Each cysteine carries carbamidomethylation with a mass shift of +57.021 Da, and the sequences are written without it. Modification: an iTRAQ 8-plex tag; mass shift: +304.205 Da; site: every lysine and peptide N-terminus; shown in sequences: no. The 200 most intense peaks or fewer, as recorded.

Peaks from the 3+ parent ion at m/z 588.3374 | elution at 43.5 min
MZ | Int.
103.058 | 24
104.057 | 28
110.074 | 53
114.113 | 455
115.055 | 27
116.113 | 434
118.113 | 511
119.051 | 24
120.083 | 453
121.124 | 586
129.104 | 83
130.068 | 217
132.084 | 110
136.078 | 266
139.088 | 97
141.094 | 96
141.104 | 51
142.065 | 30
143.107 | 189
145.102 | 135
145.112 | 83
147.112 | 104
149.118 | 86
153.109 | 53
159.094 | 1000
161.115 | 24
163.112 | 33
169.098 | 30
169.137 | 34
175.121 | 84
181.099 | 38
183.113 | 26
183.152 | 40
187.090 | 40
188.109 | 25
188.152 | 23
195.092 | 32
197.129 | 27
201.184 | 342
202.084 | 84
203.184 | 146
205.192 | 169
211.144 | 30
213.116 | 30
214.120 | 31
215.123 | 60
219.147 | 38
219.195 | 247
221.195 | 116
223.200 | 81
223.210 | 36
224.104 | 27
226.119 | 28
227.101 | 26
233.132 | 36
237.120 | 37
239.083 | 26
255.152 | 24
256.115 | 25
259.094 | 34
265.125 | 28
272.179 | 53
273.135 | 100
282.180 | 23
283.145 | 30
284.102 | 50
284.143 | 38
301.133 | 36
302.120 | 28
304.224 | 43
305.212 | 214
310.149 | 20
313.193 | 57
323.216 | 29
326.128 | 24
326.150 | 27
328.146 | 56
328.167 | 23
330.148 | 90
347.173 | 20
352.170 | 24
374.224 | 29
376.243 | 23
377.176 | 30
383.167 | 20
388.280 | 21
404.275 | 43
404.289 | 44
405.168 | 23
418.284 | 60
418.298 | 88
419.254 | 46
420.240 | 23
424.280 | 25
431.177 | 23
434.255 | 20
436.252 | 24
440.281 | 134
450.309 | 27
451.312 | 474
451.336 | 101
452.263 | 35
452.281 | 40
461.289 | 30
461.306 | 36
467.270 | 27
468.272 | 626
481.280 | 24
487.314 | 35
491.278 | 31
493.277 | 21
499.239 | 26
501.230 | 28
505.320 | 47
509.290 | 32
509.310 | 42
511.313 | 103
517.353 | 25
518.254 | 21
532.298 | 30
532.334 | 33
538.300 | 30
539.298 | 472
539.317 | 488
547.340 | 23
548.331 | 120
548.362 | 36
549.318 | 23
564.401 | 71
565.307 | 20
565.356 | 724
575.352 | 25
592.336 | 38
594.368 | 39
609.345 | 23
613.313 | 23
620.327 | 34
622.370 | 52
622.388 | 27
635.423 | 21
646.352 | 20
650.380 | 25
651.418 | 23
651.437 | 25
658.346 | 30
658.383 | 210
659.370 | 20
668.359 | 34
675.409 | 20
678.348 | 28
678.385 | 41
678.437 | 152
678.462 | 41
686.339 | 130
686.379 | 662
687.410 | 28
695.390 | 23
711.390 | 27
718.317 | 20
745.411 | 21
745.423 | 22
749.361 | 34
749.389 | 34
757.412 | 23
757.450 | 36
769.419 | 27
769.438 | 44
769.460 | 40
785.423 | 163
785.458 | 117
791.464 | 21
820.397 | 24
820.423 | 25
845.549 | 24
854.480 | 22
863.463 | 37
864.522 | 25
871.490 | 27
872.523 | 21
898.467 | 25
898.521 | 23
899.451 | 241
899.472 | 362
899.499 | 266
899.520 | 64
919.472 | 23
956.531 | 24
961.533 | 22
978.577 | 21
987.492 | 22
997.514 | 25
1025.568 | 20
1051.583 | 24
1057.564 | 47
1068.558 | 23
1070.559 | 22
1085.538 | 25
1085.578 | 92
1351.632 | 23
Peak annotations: 114.113 is tag reporter, 116.113 is tag reporter, 118.113 is tag reporter, 136.078 is imm(Y), 159.094 is imm(W), 305.212 is intact tag, 440.281 is a1, 451.312 is y1, 468.272 is b1, 481.280 is y5-NH3++, 511.313 is a2, 539.317 is b2, 548.331 is y2-NH3, 565.356 is y2, 658.383 is a3, 668.359 is b3-H2O, 678.437 is y3, 686.379 is b3, 757.450 is a4, 785.458 is b4, 864.522 is y4, 871.490 is a5, 899.499 is b5, 961.533 is y5-NH3, 978.577 is y5, 1068.558 is b6-NH3, 1085.578 is b6
Leading candidate: YAFVNWINK, 99%
Elemental formula: C71[13C]14H127N19[15N]2O19
Monoisotopic mass: 1762.0027 Da
Explained intensity: 43%
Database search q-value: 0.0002
From protein: Plastin-3 (PLS3, A0ABI7VY50)
Precursor neutral mass: 1761.990 Da

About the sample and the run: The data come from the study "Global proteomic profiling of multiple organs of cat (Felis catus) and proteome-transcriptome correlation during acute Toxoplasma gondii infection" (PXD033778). Sample source (organism): Felis catus. Experimental condition: time: 7 days post-infection. Proteolysis: trypsin. Instrument: TripleTOF 5600.